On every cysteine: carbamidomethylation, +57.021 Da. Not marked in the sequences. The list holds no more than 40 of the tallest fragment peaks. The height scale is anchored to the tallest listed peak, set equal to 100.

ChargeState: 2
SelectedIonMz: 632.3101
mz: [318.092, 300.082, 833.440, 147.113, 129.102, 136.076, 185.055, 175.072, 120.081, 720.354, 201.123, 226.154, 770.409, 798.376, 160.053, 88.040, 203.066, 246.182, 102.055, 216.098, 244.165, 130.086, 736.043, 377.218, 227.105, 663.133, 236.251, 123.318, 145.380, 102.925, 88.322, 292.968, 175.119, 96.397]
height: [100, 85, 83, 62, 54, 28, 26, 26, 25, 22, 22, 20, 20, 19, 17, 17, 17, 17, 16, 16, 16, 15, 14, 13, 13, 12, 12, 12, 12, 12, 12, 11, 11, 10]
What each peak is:
* 147.113 = y1 +K
* 246.182 = y2 +V
* 377.218 = y3 +M
* 720.354 = y6 +EDV
* 833.440 = y7 +I
* 203.066 = b2 +DS
* 318.092 = b3 +D
* 129.102 = y1-H2O
* 130.086 = y1-NH3
* 185.055 = b2-H2O
* 300.082 = b3-H2O
* 88.040 = a1
* 175.072 = a2
* 102.055 = Imm-E
Hits:
1. DSDIIEDVMVK [0.99]
Elemental formula: C53H90N12O21S
Precursor error: -0.6 ppm
Explained intensity: 64%
Bonds covered: 7 of 10
Species: Homo sapiens
Measured neutral mass: 1262.606 Da

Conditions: Sample from Homo sapiens. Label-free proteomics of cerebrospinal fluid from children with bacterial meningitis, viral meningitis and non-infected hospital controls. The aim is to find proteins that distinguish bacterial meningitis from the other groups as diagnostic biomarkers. Conditions of this sample: material: cerebrospinal fluid. The proteins underwent trypsin digestion. Note that the instrument was Q Exactive. Charge deconvolution was applied to those fragments whose charge was readable.